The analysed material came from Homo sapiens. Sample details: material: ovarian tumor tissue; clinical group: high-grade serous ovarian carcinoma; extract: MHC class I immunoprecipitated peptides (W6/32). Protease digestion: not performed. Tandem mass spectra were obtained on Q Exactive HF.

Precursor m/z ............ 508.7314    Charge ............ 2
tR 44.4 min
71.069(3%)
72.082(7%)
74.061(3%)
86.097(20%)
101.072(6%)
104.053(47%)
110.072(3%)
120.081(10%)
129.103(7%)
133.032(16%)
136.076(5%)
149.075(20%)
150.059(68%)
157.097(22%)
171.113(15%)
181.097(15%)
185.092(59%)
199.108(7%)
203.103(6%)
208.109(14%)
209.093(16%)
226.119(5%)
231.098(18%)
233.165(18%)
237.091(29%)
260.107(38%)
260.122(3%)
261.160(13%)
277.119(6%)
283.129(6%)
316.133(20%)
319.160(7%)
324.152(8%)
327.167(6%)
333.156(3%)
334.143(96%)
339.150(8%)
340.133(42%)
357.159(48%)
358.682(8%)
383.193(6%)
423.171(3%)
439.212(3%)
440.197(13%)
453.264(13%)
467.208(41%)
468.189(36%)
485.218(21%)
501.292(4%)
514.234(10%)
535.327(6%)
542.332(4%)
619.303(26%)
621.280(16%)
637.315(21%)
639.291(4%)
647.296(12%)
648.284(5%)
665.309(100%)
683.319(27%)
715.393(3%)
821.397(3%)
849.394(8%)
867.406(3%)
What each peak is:
mz,ion
150.06,y1 +M
237.09,y2 +S
334.14,y3 +P
226.12,b2 +QP
357.16,b3 +M
485.22,b4 +Q
683.32,b6 +PT
867.41,b8 +PS
316.13,y3-H2O
514.23,y5-H2O
208.11,b2-H2O
209.09,b2-NH3
339.15,b3-H2O
340.13,b3-NH3
467.21,b4-H2O
468.19,b4-NH3
665.31,b6-H2O
849.39,b8-H2O
101.07,a1
157.10,PS-CO internal
171.11,PT-CO internal
181.10,PT-H2O internal
185.09,PS internal
199.11,PT internal
260.11,MQ internal
327.17,QPT internal
383.19,PTPS internal
74.06,T immonium
104.05,M immonium
Possible sequences:
#1 QPMQPTPSM: 99%
PTMs: none | Elemental formula: C42H69N11O14S2 | Calculated monoisotopic mass: 1015.4467 Da | Explained intensity: 72% | Cleavages seen: 6 of 8 | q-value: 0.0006 | Protein match: Interferon regulatory factor 6 (IRF6, O14896) | Position in protein: 450-458 | Protein's organism: Homo sapiens | Precursor neutral mass: 1015.448 Da | Order not shown by the fragments: Q1-P2, P5-T6